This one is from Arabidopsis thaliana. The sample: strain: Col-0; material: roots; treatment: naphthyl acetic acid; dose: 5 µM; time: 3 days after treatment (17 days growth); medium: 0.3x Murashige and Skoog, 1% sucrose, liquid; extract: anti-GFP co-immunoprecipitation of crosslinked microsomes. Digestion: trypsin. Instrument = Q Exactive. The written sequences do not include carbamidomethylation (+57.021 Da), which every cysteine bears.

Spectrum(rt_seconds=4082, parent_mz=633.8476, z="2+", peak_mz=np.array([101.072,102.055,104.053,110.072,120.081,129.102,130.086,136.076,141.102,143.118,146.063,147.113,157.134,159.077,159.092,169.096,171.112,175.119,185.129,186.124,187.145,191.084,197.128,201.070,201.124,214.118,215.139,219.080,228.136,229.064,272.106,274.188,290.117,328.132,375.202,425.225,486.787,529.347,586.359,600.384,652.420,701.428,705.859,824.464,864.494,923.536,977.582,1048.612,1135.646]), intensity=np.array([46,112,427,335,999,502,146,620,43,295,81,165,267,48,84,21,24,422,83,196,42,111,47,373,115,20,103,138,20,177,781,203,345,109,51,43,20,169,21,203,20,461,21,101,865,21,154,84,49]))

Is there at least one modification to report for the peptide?
No, there is none to report.

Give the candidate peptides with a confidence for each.
- MSAIYTAGLLAR (prob. 99%)

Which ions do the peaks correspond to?
* 175.119 = y1
* 529.347 = y5
* 600.384 = y6
* 701.428 = y7
* 864.494 = y8
* 977.582 = y9
* 1048.612 = y10
* 1135.646 = y11
* 219.080 = b2
* 290.117 = b3
* 201.070 = b2-18
* 272.106 = b3-18
* 191.084 = a2
* 143.118 = internal GL-28
* 157.134 = internal AI-28
* 159.077 = internal SA
* 171.112 = internal GL
* 185.129 = internal AI
* 104.053 = Imm-M
* 136.076 = Imm-Y